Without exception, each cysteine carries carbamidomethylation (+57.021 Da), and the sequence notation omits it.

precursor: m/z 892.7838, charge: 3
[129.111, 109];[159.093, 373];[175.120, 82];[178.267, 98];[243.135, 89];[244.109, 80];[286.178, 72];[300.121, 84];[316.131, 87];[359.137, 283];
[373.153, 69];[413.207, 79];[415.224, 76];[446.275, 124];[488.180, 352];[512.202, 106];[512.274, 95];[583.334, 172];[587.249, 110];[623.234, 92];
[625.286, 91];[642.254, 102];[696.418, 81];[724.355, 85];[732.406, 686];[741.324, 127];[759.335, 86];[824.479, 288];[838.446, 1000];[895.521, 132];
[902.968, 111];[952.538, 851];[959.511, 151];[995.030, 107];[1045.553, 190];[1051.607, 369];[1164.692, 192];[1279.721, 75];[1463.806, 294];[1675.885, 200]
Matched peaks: 175.120 is y1+ | 446.275 is y4+ | 583.334 is y5+ | 696.418 is y6+ | 824.479 is y8+ | 895.521 is y9+ | 952.538 is y10+ | 1051.607 is y11+ | 1164.692 is y12+ | 1279.721 is y13+ | 1463.806 is y15+ | 732.406 is y15++ | 1675.885 is y17+ | 838.446 is y17++ | 902.968 is y18++ | 959.511 is y19++ | 995.030 is y20++ | 1045.553 is y21++ | 359.137 is b3+ | 488.180 is b4+ | 587.249 is b5+ | 759.335 is b7+ | 741.324 is b7-H2O+ | 243.135 is int. LE | 244.109 is int. GW | 286.178 is int. TAL | 300.121 is int. DPS | 316.131 is int. WE | 373.153 is int. GWE | 413.207 is int. PSDL | 415.224 is int. TALE | 512.202 is int. PDPSD | 512.274 is int. PSDLV | 625.286 is int. PDPSDL | 159.093 is Imm-W
Top hit: DGWEVTALEPDPSDLVGAGAIHSLAR (99%)
PTMs: none
Chemical formula: C117H182N32O40
Calculated mass: 2675.3191 Da
Mass error: +3.9 ppm
Explained intensity: 94%
Backbone bonds with an ion: 18 of 25
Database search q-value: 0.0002
Source protein: Probable SAM-dependent methyltransferase protein (RHE_CH00752, Q2KC70)
Residues: 73-98
Species: Rhizobium etli
Observed mass: 2675.330 Da
Residues whose order the peaks leave open: D1-W3, P10-D11, P12-S13, G19-A20, S23-A25

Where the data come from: The sample material stems from Rhizobium etli CFN 42. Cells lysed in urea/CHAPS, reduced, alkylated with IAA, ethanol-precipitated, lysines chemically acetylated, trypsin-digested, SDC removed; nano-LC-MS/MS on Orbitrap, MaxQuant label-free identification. Conditions of this sample: strain: CFN42; material: bacteroids from root nodules; setting: symbiosis with Phaseolus vulgaris; time: 18 days post-inoculation. Peptides were produced with trypsin as the protease. These are HCD spectra acquired on LTQ.